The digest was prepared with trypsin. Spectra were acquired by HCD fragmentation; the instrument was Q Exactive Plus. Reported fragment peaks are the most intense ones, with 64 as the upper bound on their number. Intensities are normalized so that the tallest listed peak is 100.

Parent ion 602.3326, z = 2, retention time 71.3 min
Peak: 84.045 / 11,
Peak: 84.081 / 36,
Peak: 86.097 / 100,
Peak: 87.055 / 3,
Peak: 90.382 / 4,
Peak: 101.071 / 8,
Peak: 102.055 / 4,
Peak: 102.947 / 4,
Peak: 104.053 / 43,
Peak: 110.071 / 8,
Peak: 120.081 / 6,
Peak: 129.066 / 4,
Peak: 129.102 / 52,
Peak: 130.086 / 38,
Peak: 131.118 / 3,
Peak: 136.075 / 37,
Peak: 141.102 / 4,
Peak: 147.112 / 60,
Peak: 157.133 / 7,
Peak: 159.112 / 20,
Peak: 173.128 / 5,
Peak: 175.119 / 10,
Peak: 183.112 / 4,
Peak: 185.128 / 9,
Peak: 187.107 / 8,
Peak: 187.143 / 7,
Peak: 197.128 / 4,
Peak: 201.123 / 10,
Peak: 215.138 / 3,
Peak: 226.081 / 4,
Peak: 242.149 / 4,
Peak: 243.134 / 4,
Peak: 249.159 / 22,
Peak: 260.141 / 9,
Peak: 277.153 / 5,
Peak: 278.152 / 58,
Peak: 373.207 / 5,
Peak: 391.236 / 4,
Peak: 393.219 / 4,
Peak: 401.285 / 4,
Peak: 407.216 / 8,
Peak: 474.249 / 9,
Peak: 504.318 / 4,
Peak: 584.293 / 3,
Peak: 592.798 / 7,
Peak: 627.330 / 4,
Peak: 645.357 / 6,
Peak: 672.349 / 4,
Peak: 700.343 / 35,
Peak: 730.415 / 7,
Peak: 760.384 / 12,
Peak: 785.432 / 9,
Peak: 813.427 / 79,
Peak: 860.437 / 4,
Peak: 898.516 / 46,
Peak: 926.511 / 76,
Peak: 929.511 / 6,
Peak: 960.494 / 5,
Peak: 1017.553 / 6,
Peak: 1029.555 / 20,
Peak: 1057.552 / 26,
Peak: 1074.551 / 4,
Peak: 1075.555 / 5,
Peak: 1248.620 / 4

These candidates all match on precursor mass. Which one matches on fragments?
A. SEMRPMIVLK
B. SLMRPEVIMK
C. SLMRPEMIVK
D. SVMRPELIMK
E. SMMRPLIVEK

The answer is SVMRPELIMK, option D. Matched b and y ion counts: 2 for A, 8 for B, 3 for C, 13 for D and 2 for E.

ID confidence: 99%
Marked peaks: {"84.045": "immonium E-18", "84.081": "immonium K-17", "86.097": "immonium L/I", "102.055": "immonium E", "104.053": "immonium M", "129.102": "y1-18", "130.086": "y1-17", "147.112": "y1", "159.112": "a2", "187.107": "b2", "215.138": "int(EL-28)", "243.134": "int(EL)", "260.141": "y2-18", "278.152": "y2", "391.236": "y3", "407.216": "b7(2+)", "474.249": "b4", "504.318": "y4", "672.349": "a6", "700.343": "b6", "730.415": "y6", "785.432": "a7", "813.427": "b7", "898.516": "a8", "926.511": "b8", "1017.553": "y8", "1029.555": "a9", "1057.552": "b9"}